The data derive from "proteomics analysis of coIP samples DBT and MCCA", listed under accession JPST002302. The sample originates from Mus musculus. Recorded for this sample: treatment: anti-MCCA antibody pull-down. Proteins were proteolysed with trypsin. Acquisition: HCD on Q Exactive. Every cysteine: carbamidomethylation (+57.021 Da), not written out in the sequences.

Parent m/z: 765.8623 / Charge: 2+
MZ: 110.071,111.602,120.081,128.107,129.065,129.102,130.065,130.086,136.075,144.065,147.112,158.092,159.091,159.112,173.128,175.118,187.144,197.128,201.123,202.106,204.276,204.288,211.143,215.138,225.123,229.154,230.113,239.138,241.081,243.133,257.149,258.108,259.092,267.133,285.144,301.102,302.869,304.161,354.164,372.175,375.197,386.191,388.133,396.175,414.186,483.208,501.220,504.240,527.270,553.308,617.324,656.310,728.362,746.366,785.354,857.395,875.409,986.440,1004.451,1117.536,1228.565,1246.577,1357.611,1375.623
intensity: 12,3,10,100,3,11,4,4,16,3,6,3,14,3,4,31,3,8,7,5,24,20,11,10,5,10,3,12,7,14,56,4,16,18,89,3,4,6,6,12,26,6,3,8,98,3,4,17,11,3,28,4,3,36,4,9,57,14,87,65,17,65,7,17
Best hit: (ac)-IEELEEEIEAER
Assignment confidence: 0.40
Not ruled out: (ac)-IEELEEELEAER, 0.40; something unlisted, 0.20
These differ only by I and L, which have the same mass.
Precursor neutral mass: 1529.710 Da
Annotated peaks for the leading candidate: 175.118 y1, 304.161 y2, 375.197 y3, 504.240 y4, 617.324 y5, 746.366 y6, 875.409 y7, 1004.451 y8, 1117.536 y9, 1246.577 y10, 1375.623 y11, 285.144 b2, 414.186 b3, 527.270 b4, 656.310 b5, 785.354 b6, 158.092 y1-NH3, 728.362 y6-H2O, 857.395 y7-H2O, 986.440 y8-H2O, 1228.565 y10-H2O, 1357.611 y11-H2O, 267.133 b2-H2O, 396.175 b3-H2O, 128.107 a1, 257.149 a2, 386.191 a3, 215.138 internal EL-CO, 225.123 internal EL-H2O, 241.081 internal EE-H2O, 243.133 internal EL, 259.092 internal EE, 354.164 internal EEL-H2O, 372.175 internal EEL, 388.133 internal EEE, 501.220 internal EELE